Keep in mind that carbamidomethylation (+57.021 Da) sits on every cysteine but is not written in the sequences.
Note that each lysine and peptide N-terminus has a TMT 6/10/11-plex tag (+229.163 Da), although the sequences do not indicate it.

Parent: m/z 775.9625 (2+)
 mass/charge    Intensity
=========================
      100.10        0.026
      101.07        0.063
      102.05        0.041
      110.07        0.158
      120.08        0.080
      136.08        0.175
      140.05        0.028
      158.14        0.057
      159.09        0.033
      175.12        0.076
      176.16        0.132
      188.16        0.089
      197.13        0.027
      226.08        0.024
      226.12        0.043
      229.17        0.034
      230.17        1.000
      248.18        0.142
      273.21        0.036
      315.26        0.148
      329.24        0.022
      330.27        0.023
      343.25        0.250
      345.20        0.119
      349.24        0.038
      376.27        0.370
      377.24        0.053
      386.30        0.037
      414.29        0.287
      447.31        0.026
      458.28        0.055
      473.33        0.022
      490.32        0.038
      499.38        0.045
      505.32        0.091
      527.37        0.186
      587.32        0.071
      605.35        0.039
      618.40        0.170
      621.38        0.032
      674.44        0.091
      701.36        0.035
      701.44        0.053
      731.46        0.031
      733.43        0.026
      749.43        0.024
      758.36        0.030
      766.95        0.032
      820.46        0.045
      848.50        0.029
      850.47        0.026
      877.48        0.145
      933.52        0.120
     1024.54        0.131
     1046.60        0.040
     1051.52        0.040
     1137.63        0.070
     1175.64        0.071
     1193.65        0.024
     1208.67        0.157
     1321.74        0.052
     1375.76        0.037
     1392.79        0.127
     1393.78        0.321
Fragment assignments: 376.27 [y1], 505.32 [y2], 618.40 [y3], 733.43 [y4], 820.46 [y5], 877.48 [y6], 1024.54 [y7], 1137.63 [y8], 1208.67 [y9], 343.25 [b1], 414.29 [b2], 527.37 [b3], 674.44 [b4], 731.46 [b5], 933.52 [b7], 1046.60 [b8], 1175.64 [b9], 315.26 [a1], 386.30 [a2], 499.38 [a3], 766.95 [p-H2O++], 102.05 [immonium E], 120.08 [immonium F], 230.17 [whole tag]
Best hit: LALFGSDLEK (70%); else LALFGSDIEK (25%)
Leucine and isoleucine cannot be told apart here.

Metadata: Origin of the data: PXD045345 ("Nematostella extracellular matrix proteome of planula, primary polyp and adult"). Biological source: Nematostella vectensis. Conditions of this sample: material: decellularized mesoglea (extracellular matrix). Peptides were generated by digestion with trypsin. MS used: Q Exactive.